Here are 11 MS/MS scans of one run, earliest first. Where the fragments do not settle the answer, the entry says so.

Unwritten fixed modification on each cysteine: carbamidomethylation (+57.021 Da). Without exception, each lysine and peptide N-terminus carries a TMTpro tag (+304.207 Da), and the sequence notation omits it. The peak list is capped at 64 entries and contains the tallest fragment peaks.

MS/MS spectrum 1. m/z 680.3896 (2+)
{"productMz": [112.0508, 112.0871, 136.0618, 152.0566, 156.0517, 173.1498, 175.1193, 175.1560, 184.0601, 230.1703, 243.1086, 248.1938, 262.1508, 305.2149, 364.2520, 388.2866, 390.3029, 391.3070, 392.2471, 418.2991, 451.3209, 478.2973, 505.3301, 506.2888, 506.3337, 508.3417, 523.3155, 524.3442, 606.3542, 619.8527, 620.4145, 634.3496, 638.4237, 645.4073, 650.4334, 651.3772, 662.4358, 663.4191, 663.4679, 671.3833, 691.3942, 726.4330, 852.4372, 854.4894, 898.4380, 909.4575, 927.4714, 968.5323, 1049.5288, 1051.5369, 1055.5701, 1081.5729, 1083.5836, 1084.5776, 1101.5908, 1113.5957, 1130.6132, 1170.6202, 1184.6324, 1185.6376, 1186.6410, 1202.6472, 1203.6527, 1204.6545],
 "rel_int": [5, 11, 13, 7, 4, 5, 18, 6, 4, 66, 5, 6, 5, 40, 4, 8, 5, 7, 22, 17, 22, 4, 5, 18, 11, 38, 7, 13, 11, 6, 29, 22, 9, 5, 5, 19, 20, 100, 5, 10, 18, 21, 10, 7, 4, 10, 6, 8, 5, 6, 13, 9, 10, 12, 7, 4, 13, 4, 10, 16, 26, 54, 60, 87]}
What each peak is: -
Assignment: none found

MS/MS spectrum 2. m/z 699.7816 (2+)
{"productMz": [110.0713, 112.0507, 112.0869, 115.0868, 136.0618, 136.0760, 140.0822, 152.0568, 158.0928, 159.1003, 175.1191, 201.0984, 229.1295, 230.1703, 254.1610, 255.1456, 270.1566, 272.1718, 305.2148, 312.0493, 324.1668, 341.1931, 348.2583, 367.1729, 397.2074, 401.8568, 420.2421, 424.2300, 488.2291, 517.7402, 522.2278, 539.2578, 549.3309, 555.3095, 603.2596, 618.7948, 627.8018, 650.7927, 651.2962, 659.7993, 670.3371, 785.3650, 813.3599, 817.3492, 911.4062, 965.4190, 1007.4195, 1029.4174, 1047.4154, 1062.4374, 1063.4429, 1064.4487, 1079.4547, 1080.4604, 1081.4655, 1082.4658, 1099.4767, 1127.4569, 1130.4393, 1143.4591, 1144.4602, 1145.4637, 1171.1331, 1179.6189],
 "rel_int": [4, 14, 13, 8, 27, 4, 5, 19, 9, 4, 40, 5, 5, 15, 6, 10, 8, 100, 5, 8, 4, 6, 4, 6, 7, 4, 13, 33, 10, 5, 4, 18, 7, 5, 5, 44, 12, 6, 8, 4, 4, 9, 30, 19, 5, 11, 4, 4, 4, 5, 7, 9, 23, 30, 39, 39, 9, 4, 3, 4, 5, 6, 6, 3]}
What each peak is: -
Assignment: none found

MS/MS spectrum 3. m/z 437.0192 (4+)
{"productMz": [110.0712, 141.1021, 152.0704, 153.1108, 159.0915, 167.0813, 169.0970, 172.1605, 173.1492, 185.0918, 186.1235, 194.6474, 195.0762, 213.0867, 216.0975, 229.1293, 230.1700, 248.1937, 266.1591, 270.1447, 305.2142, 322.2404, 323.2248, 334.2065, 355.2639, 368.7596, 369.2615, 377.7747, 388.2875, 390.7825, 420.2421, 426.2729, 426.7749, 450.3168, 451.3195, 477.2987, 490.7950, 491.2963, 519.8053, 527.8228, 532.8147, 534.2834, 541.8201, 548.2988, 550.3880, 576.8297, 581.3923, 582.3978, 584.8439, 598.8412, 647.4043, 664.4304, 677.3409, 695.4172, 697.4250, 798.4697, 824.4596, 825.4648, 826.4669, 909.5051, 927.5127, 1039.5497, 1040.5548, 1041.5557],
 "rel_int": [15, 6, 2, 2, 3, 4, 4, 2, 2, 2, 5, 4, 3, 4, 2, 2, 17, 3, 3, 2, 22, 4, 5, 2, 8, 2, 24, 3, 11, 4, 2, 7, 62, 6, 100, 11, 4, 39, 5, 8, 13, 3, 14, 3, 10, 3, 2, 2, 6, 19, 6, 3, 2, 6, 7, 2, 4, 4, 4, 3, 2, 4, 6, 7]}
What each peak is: 451.3195: y1+, 426.7749: b2++, 369.2615: b1++, 305.2142: intact tag, 532.8147: b4++, 550.3880: y2+
Assignment: KDPDMVK
Confidence in the match: 50%
Other contenders: anything else (50%)

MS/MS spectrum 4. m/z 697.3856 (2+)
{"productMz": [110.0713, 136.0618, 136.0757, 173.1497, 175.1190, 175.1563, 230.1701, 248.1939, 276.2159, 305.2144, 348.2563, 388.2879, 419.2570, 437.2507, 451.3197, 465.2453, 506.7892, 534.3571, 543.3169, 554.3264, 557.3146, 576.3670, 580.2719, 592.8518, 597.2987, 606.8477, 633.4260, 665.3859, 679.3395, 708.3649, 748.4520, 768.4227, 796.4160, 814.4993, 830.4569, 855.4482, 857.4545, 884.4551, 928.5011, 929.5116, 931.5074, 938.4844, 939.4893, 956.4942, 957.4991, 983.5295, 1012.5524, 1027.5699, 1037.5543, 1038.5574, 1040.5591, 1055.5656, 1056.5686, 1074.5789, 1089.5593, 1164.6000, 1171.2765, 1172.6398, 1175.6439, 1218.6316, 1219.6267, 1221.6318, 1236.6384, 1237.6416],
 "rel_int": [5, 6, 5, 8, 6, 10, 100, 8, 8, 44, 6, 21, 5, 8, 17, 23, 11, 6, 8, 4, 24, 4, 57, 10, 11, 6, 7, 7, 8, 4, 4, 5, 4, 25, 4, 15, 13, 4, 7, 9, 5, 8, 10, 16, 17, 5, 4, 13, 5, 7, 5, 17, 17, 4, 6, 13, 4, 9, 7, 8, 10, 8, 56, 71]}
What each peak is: -
Assignment: unknown

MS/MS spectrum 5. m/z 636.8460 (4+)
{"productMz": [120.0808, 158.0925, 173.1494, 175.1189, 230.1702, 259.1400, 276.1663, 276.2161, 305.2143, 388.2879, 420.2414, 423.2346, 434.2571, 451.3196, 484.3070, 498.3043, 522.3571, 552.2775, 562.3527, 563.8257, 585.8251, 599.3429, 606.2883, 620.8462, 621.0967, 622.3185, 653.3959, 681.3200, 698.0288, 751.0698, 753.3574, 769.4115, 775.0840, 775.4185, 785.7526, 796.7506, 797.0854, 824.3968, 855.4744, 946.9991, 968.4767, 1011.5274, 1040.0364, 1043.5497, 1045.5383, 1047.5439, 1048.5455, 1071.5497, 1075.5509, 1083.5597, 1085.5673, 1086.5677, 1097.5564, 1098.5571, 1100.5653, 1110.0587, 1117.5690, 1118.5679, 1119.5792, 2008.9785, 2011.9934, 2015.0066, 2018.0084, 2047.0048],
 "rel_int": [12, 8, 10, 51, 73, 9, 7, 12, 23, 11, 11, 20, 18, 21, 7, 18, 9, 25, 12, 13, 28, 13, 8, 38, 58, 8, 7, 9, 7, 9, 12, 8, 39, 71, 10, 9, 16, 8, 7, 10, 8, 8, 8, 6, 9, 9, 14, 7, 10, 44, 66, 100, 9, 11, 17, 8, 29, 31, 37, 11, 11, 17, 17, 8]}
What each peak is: 621.0967: parent-CH4SO++++ isotope, 175.1189: y1+, 620.8462: parent-CH4SO++++, 552.2775: y4+, 305.2143: intact tag, 423.2346: y3+, 434.2571: b1+, 498.3043: b3++, 599.3429: b5++, 563.8257: b4++, 120.0808: immonium F, 1047.5439: y12-NH3++, 259.1400: y2-NH3+, 681.3200: y5+, 158.0925: y1-NH3+, 622.3185: y7-NH3++, 276.1663: y2+
Assignment: EKEMASM[+15.9949]KEEFTR
Confidence in the match: 99%

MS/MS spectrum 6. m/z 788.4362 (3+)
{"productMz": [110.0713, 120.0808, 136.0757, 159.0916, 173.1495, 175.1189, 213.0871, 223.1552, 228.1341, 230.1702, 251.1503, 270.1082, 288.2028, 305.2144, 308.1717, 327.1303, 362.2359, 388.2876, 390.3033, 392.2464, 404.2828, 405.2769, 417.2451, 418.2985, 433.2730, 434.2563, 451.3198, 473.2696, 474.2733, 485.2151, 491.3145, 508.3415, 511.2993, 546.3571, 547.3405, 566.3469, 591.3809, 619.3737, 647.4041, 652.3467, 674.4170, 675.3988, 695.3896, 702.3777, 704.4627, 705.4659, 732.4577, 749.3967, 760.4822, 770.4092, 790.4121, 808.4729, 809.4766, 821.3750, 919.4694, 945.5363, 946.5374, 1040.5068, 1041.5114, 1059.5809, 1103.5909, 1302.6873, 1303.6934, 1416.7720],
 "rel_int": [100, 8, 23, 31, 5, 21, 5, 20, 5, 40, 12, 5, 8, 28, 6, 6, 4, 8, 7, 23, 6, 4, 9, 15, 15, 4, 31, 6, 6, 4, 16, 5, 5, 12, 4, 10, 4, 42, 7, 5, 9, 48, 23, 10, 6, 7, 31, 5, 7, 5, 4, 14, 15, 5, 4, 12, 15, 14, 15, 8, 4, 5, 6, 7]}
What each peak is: -
Assignment: unidentified

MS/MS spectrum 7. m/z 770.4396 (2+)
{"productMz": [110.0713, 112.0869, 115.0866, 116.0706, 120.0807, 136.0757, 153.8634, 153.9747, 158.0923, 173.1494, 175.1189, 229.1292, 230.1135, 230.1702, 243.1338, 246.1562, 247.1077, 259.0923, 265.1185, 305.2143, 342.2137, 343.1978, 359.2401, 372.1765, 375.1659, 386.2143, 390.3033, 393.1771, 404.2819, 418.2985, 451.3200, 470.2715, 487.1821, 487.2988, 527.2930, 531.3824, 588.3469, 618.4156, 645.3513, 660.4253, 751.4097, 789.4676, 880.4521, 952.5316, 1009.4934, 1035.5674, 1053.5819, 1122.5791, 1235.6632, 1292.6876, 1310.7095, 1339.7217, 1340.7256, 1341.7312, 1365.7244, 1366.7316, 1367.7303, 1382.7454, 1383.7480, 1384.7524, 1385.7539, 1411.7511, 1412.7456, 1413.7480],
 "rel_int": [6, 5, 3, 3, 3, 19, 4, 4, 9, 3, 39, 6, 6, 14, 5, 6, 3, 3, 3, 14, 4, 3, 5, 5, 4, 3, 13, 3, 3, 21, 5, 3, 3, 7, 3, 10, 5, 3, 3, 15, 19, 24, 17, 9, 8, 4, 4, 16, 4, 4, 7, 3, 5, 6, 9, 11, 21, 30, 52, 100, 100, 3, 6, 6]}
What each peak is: 175.1189: y1+, 789.4676: b4+, 418.2985: b1+, 136.0757: immonium Y, 751.4097: y6+, 880.4521: y7+, 1122.5791: y9+, 660.4253: b3+, 305.2143: intact tag, 390.3033: a1+, 531.3824: b2+, 158.0923: y1-NH3+, 952.5316: b5+, 1009.4934: y8+, 487.2988: y4+, 246.1562: y2+, 229.1292: y2-NH3+, 359.2401: y3+, 112.0869: immonium R-NH3, 372.1765: internal LEE, 588.3469: y5+, 1035.5674: b6-H2O+, 1053.5819: b6+, 342.2137: y3-NH3+, 375.1659: internal YTQ-H2O, 393.1771: internal YTQ, 343.1978: internal TQL, 470.2715: y4-NH3+
Assignment: LLEEYTQLAR
Confidence in the match: 99%

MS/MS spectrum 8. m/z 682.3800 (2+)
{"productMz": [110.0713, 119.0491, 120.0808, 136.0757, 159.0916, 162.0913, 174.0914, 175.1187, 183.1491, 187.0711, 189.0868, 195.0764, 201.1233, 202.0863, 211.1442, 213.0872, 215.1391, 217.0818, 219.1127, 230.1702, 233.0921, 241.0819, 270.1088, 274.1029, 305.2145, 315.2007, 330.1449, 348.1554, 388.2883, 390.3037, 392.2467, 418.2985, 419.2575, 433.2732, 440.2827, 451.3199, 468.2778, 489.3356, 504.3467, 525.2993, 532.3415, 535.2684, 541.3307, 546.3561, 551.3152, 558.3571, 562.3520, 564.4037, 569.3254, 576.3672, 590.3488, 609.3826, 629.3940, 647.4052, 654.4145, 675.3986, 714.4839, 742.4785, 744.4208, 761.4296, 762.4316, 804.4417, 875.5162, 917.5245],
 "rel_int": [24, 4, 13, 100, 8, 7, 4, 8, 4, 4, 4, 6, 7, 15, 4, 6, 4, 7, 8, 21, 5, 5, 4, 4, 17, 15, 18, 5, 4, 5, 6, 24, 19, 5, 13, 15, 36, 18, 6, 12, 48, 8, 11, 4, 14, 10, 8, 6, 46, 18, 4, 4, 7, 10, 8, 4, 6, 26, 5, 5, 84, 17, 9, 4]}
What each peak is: 762.4316: b5+, 489.3356: b2+, 305.2145: intact tag, 647.4052: a4+, 875.5162: b6+, 175.1187: y1+, 744.4208: b5-H2O+, 675.3986: b4+, 546.3561: b3+
Assignment: ALGESINEAR
Confidence in the match: 60%
Other contenders: anything else (40%)

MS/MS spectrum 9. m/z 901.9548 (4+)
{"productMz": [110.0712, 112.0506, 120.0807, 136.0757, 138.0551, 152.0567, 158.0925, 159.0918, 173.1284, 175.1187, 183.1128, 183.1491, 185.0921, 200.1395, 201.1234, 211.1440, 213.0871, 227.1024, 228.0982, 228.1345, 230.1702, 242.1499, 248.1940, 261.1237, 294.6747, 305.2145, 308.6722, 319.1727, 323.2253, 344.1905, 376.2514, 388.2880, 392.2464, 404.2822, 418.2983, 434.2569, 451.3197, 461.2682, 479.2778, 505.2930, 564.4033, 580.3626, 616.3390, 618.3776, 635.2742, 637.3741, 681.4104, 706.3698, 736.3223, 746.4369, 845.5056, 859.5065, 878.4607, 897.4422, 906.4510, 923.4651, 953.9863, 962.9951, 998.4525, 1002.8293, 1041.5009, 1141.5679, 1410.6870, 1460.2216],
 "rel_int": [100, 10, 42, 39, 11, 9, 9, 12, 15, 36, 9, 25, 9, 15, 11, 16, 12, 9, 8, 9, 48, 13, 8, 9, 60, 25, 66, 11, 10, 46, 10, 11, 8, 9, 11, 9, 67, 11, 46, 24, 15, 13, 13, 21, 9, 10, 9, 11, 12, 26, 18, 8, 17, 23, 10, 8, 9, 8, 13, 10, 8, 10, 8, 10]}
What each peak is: 110.0712: immonium H, 120.0807: immonium F, 136.0757: immonium Y, 175.1187: y1+, 305.2145: intact tag, 242.1499: internal ALG, 998.4525: y10+, 736.3223: y8+, 319.1727: y3+, 906.4510: b14++, 635.2742: y7+, 228.1345: internal LGG, 953.9863: b15-H2O++, 158.0925: y1-NH3+, 962.9951: b15++
Assignment: YLAEFPDHLGGGYSIVALGNDIYVTGGSDGSR
Confidence in the match: 70%
Other contenders: anything else (30%)

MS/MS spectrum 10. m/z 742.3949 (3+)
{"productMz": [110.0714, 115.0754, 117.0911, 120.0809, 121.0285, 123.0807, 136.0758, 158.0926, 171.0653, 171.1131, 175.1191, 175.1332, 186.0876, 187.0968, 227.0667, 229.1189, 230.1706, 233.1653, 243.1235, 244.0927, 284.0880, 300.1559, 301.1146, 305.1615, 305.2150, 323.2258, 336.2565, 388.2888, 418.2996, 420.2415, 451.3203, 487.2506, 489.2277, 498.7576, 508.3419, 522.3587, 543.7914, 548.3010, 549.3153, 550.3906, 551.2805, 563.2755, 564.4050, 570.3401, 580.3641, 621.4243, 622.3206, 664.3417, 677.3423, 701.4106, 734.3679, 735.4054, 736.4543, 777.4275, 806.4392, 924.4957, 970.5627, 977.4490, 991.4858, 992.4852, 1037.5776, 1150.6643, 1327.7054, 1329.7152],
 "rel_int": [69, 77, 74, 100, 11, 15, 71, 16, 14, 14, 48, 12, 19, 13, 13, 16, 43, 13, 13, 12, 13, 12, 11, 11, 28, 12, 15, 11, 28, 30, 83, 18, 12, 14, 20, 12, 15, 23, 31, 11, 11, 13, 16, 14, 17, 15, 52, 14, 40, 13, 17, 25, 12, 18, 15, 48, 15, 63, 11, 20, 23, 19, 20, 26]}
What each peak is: -
Assignment: unknown

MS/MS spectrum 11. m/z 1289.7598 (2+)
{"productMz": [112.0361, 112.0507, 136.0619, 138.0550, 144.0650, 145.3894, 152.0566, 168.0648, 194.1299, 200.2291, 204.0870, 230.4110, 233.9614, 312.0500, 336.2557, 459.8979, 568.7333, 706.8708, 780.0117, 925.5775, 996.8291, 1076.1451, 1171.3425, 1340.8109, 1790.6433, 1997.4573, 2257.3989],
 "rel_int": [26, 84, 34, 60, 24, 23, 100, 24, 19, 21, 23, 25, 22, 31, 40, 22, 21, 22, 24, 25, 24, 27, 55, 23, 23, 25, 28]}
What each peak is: -
Assignment: no peptide assigned

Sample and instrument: Sample organism: Homo sapiens. The digest was prepared with trypsin. The mass spectrometer used was Orbitrap Exploris 480, with HCD as the fragmentation method.